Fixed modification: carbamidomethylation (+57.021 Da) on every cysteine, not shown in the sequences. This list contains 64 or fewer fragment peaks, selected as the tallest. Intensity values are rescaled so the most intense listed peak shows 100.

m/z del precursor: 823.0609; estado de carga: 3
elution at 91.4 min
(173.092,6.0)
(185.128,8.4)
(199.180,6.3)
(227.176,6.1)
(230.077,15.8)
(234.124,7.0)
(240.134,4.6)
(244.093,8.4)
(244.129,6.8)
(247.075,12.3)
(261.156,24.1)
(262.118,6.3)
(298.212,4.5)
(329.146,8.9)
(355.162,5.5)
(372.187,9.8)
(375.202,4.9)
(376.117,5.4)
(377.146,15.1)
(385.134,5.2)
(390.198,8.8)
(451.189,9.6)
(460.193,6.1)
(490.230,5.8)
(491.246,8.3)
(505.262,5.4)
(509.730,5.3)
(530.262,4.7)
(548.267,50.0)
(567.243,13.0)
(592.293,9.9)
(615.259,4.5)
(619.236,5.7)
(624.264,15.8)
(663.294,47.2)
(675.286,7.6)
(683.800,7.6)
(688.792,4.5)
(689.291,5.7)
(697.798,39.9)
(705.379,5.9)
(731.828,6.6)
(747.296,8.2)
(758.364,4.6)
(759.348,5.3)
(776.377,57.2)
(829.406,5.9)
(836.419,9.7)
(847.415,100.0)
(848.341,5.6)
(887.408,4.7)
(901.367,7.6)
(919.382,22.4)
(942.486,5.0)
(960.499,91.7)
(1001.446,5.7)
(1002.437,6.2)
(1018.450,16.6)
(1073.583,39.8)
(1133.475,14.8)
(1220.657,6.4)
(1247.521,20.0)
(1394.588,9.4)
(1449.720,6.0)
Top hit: MDEKDQTAVDNFLLALDGTENK (confidence 99%)
Modified residues: none
Formula: C104H167N27O40S
Theoretical neutral mass: 2466.1584 Da
Precursor error: +1.0 ppm
Intensity explained: 91%
Cleavages seen: 18 of 21
Source protein: Enolase (O02654)
Ions assigned: int. TA at 173.092; int. LA at 185.128; int. LL-CO at 199.180; int. LL at 227.176; int. DN at 230.077; int. NF-CO at 234.124; int. DQ at 244.093; y2-NH3 at 244.129; b2 at 247.075; y2 at 261.156; int. NF at 262.118; int. LLA at 298.212; int. VDN at 329.146; y3-H2O at 372.187; int. NFL at 375.202; b3 at 376.117; int. DNF at 377.146; y3 at 390.198; b8-H2O^2 at 451.189; b8^2 at 460.193; int. DNFL at 490.230; y4 at 491.246; b9^2 at 509.730; y5-H2O at 530.262; y5 at 548.267; b10^2 at 567.243; b11-H2O^2 at 615.259; b5 at 619.236; b11^2 at 624.264; y6 at 663.294; b12-H2O^2 at 688.792; b12-NH3^2 at 689.291; b12^2 at 697.798; b6 at 747.296; y7-H2O at 758.364; y7-NH3 at 759.348; y7 at 776.377; y8-H2O at 829.406; y8 at 847.415; b7 at 848.341; b8-H2O at 901.367; b8 at 919.382; y9-H2O at 942.486; y9 at 960.499; b9 at 1018.450; y10 at 1073.583; b10 at 1133.475; y11 at 1220.657; b11 at 1247.521; b12 at 1394.588; y13 at 1449.720

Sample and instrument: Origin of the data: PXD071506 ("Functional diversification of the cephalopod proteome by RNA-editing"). Species listed for the study: Homo sapiens and Doryteuthis pealeii. Digestion enzyme: trypsin. Spectra were acquired by HCD fragmentation; the instrument was Orbitrap Exploris 480.